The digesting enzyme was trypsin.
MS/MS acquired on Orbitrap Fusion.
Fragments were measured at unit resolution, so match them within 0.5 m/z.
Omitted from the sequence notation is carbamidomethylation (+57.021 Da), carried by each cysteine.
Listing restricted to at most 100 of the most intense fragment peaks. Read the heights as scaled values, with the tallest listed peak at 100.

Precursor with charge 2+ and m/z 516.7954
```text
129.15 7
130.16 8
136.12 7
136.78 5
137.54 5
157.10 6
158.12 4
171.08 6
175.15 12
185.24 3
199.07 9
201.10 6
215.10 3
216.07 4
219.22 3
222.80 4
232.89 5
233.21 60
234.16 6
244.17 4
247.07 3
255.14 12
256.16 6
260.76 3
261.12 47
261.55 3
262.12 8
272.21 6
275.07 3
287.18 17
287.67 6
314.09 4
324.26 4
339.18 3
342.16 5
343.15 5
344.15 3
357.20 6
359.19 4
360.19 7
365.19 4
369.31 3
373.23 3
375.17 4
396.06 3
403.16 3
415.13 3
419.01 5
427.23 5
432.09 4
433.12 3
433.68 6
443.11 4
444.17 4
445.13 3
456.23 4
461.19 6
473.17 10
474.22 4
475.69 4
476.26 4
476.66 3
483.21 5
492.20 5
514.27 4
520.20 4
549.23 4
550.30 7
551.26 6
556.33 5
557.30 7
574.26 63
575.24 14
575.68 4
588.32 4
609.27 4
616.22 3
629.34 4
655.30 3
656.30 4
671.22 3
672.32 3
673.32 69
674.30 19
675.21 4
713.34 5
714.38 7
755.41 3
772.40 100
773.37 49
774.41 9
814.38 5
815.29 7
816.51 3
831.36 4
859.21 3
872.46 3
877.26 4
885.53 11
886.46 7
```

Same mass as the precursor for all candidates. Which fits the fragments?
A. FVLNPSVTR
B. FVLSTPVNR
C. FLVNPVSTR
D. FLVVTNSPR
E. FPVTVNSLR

FLVVTNSPR, candidate D.

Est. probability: 0.99
Fragment matches: 772.40 -> y7, 673.32 -> y6, 574.26 -> y5, 233.21 -> a2, 773.37 -> y7 isotope, 261.12 -> b2, 575.24 -> y5 isotope, 255.14 -> y2-NH3, 175.15 -> y1, 885.53 -> y8, 473.17 -> y4, 886.46 -> y8 isotope, 360.19 -> b3, 272.21 -> y2, 157.10 -> y1-H2O, 359.19 -> y3, 474.22 -> y4 isotope, 456.23 -> y4-NH3, 655.30 -> y6-H2O, 755.41 -> y7-NH3